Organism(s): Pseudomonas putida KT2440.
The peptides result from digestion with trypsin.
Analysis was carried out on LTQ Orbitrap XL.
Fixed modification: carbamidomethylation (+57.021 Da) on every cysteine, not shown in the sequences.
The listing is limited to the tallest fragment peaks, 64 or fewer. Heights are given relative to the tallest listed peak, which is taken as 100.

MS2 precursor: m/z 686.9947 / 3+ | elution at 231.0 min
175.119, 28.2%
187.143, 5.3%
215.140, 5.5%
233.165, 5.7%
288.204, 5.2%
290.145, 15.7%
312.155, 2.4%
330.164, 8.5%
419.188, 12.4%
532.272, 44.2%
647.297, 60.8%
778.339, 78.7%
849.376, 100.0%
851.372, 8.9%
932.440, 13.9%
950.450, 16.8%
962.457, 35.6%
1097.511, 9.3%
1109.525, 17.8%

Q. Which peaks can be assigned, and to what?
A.
- y(1)+, 175.119
- a(2)+, 187.143
- b(2)+, 215.140
- y(2)+, 290.145
- b(3)-H2O+, 312.155
- b(3)+, 330.164
- y(3)+, 419.188
- y(4)+, 532.272
- y(5)+, 647.297
- y(6)+, 778.339
- y(7)+, 849.376
- b(9)-H2O+, 932.440
- b(9)+, 950.450
- y(8)+, 962.457
- b(10)+, 1097.511
- y(9)+, 1109.525

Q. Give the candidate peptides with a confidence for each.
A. LTDVYADTAFLAMDLEDR (prob. 99%)

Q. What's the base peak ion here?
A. What appears at m/z 849.376 is y(7)+, namely the last 7 residues (AMDLEDR), charge 1+.

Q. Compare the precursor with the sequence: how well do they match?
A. Calc. m/z 686.9945, error +0.3 ppm.

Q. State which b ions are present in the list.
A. b2, b3, b9 and b10.